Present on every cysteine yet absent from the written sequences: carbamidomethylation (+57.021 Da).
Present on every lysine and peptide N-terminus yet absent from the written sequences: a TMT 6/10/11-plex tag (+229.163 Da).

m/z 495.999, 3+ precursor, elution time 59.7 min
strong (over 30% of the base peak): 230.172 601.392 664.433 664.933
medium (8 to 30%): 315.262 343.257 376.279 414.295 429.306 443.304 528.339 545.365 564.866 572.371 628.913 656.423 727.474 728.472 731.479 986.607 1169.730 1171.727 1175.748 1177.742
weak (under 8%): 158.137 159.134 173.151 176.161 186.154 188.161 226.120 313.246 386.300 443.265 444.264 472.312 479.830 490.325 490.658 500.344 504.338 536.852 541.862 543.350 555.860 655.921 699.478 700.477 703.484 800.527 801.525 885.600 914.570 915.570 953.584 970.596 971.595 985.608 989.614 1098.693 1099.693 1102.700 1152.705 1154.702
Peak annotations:
376.28,y1
504.34,y2
601.39,y3
479.83,y4(2+)
536.85,y5(2+)
572.37,y6(2+)
343.26,b1
414.30,b2
528.34,b3
885.60,b4
443.30,b4(2+)
555.86,b6(2+)
315.26,a1
386.30,a2
500.34,a3
490.33,p-NH3(3+)
543.35,internal ANK
230.17,tag ion
490.66,p-NH3(3+) 13C
Call: LANKPQK
How sure: almost certain, 99%
Other candidates: none
Modified residues: only the fixed ones | Matched intensity: 41% | Bond coverage: 6 of 6 | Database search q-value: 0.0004 | From protein: Large ribosomal subunit protein uL3 (rplC, Q250N2) | Location: 63-69 | Stretches of unproven order: none

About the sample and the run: Organism: Desulfitobacterium hafniense DCB-2. The sample: strain: DCB-2; material: cells; extract: OFF-Gel peptide fraction; fraction: 12. Proteolytic enzyme: trypsin. The instrument was Orbitrap Fusion Lumos, and the fragmentation method was HCD.